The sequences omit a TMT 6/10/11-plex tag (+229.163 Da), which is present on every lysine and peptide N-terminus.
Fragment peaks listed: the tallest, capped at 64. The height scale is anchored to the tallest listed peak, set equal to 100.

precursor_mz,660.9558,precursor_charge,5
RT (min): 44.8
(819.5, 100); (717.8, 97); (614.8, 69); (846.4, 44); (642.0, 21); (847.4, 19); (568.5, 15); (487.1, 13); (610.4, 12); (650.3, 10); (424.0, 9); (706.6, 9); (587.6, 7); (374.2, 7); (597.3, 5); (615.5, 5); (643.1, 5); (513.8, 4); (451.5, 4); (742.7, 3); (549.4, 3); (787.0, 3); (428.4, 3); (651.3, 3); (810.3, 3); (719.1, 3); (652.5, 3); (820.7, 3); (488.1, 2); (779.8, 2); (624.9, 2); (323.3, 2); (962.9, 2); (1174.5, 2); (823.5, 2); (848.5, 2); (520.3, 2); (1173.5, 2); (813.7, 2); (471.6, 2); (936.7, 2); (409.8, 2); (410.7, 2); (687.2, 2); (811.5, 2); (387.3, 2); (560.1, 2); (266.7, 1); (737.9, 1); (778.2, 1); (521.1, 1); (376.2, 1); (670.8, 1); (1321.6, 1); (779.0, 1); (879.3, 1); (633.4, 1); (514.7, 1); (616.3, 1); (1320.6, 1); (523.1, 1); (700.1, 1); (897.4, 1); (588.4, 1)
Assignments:
- 323.3: y3 2+
- 451.5: y5 2+
- 487.1: y6 2+
- 568.5: y7 2+
- 642.0: y8 2+
- 706.6: y9 2+
- 779.8: y10 2+
- 823.5: y11 2+
- 624.9: y13 3+
- 787.0: y17 3+
- 650.3: b4
- 846.4: b6
- 424.0: b6 2+
- 819.5: y18 3+ or b13-H2O 2+
- 651.3: b4 M+1
- 847.4: b6 M+1
Peptide: YAGEPVPFIEPPESFEFYAQQLRK
Reliability: firm, 99%
Monoisotopic mass: 3299.7272 Da | Explained intensity: 48% | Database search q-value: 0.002 | Protein: Leucine-rich PPR motif-containing protein, mitochondrial (LRPPRC, P42704) | Position in protein: 1365-1388 | Species: Homo sapiens | Neutral mass: 3299.743 Da | Order taken from the database: Y1-E4, P5-V6, F8-P11, P12-E13, L22-K24

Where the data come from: The sample is from Homo sapiens. Digested with trypsin. Fragmentation: CID; instrument: Orbitrap Fusion Lumos. The fragment scans are low resolution (about ±0.5 m/z).